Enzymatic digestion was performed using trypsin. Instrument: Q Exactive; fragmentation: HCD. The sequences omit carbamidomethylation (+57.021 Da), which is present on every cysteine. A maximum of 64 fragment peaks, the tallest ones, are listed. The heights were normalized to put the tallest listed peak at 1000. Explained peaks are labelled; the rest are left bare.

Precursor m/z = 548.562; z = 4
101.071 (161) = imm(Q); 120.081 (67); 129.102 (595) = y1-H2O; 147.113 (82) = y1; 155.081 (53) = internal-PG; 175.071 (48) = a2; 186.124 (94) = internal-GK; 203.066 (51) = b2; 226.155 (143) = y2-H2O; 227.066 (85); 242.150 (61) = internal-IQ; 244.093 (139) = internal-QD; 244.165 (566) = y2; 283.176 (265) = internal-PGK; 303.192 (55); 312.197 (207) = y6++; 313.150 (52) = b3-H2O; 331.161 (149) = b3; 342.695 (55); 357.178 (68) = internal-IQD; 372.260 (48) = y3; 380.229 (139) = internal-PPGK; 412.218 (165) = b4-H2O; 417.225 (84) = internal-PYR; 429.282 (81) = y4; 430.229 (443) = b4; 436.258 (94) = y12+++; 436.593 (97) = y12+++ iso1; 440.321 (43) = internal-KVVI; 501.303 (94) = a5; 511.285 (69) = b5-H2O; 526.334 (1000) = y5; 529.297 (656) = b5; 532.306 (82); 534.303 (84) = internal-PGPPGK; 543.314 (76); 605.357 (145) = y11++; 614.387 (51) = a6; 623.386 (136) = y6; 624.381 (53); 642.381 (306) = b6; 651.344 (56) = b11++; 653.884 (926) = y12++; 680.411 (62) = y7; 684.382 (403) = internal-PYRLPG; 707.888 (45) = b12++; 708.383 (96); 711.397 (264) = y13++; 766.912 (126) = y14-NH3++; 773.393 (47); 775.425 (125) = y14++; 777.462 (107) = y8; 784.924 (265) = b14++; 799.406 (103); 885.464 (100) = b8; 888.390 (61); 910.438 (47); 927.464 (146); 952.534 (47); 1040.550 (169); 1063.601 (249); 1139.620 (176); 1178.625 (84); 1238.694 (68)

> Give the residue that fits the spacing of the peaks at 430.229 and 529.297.
A difference of 99.068 is observed; it matches valine (V), residue mass 99.068.

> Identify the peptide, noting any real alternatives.
  SDKVVIQDPYRLPGPPGKPK (0.99)

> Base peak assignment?
The peak at m/z 526.334 comes from y5, that is, the last 5 residues (PGKPK), charge 1+.

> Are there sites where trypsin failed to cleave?
2 found, after K3 and R11.

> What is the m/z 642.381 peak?
You are looking at b6 at m/z 642.381, which corresponds to the first 6 residues (SDKVVI), charge 1+.

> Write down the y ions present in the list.
y1, y2, y3, y4, y5, y6, y7, y8, y11, y12, y13 and y14.